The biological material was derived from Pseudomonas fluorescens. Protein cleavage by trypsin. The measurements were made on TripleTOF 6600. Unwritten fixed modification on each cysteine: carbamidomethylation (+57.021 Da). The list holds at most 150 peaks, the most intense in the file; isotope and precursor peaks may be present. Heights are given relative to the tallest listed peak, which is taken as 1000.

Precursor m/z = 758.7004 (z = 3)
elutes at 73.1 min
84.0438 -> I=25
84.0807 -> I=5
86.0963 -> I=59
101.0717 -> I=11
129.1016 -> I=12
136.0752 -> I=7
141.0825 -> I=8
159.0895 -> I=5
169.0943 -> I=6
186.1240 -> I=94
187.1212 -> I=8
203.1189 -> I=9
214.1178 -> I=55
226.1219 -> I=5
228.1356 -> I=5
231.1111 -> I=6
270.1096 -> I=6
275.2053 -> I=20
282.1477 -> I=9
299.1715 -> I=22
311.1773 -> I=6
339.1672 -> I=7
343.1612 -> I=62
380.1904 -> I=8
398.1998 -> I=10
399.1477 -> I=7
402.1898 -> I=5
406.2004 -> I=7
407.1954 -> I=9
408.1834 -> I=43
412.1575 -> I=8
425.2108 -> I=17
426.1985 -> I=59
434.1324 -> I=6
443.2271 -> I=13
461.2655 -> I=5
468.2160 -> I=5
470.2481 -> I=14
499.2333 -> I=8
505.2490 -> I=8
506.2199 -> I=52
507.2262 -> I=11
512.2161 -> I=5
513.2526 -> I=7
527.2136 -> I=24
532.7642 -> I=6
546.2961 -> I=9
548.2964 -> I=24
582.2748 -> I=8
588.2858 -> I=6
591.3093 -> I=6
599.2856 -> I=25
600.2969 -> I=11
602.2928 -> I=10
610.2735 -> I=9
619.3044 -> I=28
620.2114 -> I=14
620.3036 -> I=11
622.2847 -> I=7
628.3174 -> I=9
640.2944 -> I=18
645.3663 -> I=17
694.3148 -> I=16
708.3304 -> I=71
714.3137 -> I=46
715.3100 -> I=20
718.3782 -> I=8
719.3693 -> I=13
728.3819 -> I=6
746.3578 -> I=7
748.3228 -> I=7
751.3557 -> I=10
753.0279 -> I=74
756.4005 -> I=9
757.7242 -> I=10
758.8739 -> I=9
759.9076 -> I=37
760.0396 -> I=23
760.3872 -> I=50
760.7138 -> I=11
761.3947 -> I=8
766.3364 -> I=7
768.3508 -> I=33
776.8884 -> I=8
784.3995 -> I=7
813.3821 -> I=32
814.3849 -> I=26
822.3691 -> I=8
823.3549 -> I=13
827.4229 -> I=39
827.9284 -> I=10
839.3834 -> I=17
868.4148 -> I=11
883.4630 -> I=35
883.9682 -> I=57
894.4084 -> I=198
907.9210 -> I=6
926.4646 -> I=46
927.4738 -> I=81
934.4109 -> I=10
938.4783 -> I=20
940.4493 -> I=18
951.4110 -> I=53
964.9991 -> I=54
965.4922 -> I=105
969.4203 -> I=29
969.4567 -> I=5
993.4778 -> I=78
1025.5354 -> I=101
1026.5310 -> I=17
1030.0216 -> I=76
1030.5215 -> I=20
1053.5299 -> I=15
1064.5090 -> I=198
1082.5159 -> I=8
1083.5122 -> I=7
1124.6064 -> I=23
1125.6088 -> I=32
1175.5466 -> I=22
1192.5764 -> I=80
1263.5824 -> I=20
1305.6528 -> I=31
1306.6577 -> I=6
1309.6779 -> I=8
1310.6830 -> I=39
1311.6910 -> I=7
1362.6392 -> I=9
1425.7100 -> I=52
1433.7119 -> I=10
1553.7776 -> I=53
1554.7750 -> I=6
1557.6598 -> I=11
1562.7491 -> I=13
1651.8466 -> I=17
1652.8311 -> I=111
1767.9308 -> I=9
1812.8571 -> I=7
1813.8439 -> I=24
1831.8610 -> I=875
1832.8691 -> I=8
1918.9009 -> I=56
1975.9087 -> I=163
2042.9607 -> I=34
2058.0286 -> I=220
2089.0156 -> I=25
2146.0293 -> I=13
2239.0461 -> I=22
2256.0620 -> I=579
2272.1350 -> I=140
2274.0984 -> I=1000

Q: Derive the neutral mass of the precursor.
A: Result 2273.079 Da; calc: (m/z − 1.00728) × 3.

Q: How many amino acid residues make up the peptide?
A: It has 21 residues.

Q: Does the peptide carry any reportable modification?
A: Nope.

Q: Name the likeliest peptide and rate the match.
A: QGLGSPGDEQLQAVWCSADKK (secure, 99%)

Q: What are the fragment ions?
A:
mz,ion
275.2053,y2
461.2655,y4
548.2964,y5
708.3304,y6
894.4084,y7
993.4778,y8
1064.5090,y9
532.7642,y9^2
1192.5764,y10
1305.6528,y11
1433.7119,y12
1562.7491,y13
839.3834,y14^2
1831.8610,y16
1918.9009,y17
1975.9087,y18
2089.0156,y19
2146.0293,y20
299.1715,b3
443.2271,b5
969.4203,b10
1082.5159,b11
1813.8439,b17
129.1016,y1-H2O
1175.5466,y10-NH3
588.2858,y10-NH3^2
907.9210,y16-NH3^2
282.1477,b3-NH3
339.1672,b4-NH3
425.2108,b5-H2O
426.1985,b5-NH3
694.3148,b8-H2O
823.3549,b9-H2O
951.4110,b10-H2O
1263.5824,b13-H2O
1362.6392,b14-H2O
101.0717,a1
753.0279,precursor-NH3^3
270.1096,internal PGD
399.1477,internal PGDE
434.1324,internal CSAD
640.2944,internal PGDEQL
84.0438,imm. E-H2O
84.0807,imm. K-NH3
86.0963,imm. L/I
159.0895,imm. W
1083.5122,b11 M+1
1306.6577,y11 M+1
1832.8691,y16 M+1
Looks chimeric with: NVEYIVQDGQVVLVDEHTGR, 3+, precursor 757.39. Ions: b2 214.1178, b3 343.1612, y4 470.2481, b4 506.2199, y5 599.2856, b5 619.3044, y6 714.3137, b6 718.3782, y7 813.3821, y8 926.4646, y9 1025.5354, y10 1124.6064, y12 1309.6779